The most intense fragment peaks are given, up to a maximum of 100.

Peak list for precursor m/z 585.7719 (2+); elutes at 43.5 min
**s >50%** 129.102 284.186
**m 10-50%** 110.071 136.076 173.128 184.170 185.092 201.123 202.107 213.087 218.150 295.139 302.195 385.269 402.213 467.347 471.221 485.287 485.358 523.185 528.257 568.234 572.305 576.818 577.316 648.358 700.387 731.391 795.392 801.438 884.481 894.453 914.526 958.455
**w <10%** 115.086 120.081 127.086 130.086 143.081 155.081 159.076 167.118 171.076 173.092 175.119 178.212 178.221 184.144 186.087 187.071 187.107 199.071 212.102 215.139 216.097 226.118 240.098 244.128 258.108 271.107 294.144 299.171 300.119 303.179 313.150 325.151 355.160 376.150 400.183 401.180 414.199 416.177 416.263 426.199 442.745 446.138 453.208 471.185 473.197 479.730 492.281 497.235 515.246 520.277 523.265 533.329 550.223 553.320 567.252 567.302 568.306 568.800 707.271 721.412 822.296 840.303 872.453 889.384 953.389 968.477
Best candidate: DPYM[Oxidation]DTTLKA
P(correct): 99%
Modified residues: oxidation on M4
Formula: C50H79N11O19S
Monoisotopic mass: 1169.5274 Da
Mass error: +1.5 ppm
Matched intensity: 25%
Backbone bonds with an ion: 7 of 9
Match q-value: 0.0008
Observed mass: 1169.529 Da
Annotated peaks: 136.076 is immonium Y, 185.092 is a2, 201.123 is y2-NH3, 213.087 is b2, 218.150 is y2, 376.150 is b3, 471.221 is y8-NH3 2+, 479.730 is y8 2+, 523.185 is b4, 528.257 is y9 2+, 533.329 is y5, 648.358 is y6, 731.391 is y7-CH4SO, 795.392 is y7, 822.296 is b7-H2O, 840.303 is b7, 894.453 is y8-CH4SO, 953.389 is b8, 958.455 is y8

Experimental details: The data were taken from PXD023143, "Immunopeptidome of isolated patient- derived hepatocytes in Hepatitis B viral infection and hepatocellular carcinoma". The sample analysed here came from Homo sapiens. Conditions of this sample: extract: HLA-I bound peptides (immunoprecipitation). Digestion enzyme: none used. Acquisition: HCD on Orbitrap Fusion Lumos.